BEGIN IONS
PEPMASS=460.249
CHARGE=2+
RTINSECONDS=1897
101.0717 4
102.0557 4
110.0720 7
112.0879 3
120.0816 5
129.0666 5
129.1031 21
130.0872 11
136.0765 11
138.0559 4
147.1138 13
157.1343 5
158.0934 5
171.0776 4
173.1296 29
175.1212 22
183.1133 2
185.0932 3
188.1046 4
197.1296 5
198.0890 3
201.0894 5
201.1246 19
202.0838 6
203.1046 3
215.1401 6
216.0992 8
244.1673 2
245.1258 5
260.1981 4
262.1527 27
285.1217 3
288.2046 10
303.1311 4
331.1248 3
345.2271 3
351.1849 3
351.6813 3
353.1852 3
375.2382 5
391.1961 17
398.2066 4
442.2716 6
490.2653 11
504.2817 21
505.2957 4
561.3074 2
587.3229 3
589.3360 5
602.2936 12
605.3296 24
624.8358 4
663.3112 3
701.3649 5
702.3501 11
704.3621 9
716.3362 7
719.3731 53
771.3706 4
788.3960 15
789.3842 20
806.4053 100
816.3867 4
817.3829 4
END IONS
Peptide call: ISNTLESR (prob. 99%)
Elemental formula: C37H66N12O15
Monoisotopic mass: 918.4771 Da
Explained intensity: 68%
Cleavages seen: 7 of 7
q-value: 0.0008
From protein: V-type proton ATPase subunit E (732990, Q1HPS9)
Taxon: Bombyx mori
Observed mass: 918.483 Da
Order taken from the database: none
Matched peaks:
102.06	E immonium
112.09	R-NH3 immonium
158.09	y1-NH3
173.13	a2
175.12	y1
183.11	b2-H2O
188.10	int(NT-CO)
197.13	int(TL-H2O)
198.09	int(NT-H2O)
201.12	b2
202.08	int(SN)
215.14	int(TL)
216.10	int(NT)
245.13	y2-NH3
262.15	y2
285.12	int(SNT-H2O)
303.13	int(SNT)
351.18	y6-H2O^2
391.20	y3
398.21	b4-H2O
504.28	y4
587.32	y5-H2O
605.33	y5
701.36	y6-H2O
702.35	y6-NH3
719.37	y6
788.40	y7-H2O
789.38	y7-NH3
806.41	y7

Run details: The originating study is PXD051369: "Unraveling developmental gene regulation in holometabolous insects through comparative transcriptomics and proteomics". The sample was prepared from Bombyx mori. The sample: material: whole animal; time: egg, freshly laid (white); stage: egg. Protein cleavage by trypsin. Acquisition: HCD on Orbitrap Exploris 480.